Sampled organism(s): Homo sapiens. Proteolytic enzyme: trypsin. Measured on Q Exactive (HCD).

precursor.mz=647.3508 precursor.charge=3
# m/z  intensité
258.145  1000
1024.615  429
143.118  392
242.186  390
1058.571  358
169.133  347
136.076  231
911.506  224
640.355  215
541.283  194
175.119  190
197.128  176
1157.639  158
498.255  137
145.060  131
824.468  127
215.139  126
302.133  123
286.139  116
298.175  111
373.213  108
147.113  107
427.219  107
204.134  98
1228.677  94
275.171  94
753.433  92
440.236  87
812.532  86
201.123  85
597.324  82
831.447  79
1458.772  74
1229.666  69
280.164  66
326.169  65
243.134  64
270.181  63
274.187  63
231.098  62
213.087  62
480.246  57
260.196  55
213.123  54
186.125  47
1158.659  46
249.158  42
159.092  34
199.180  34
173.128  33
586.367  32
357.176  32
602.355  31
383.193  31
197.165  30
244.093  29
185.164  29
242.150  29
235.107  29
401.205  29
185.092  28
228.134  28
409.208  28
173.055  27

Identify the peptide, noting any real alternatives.
(cam)-DLPVTEAVFSALVTGHAR
Confidence in the match: good, 85%
Other contenders: something else, speculative, 15%

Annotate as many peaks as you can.
258.145 a2 | 1058.571 y10 | 169.133 int(PV-28) | 911.506 y9 | 640.355 y6 | 541.283 y5 | 175.119 y1 | 197.128 int(PV) | 1157.639 y11 | 498.255 int(PVTEA) | 145.060 a1 | 824.468 y8 | 302.133 int(TEA) | 286.139 b2 | 298.175 int(PVT) | 427.219 int(PVTE) | 1228.677 y12 | 753.433 y7 | 440.236 y4 | 201.123 int(VT) | 597.324 int(PVTEAV) | 1458.772 y14 | 280.164 int(PVT-18) | 231.098 int(TE) | 213.087 int(TE-18) | 173.128 int(VT-28) | 383.193 b3 | 235.107 int(FS) | 401.205 int(VTEA) | 173.055 b1

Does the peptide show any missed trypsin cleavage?
No site was missed.

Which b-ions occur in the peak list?
b1, b2 and b3.

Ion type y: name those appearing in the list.
y1, y4, y5, y6, y7, y8, y9, y10, y11, y12 and y14.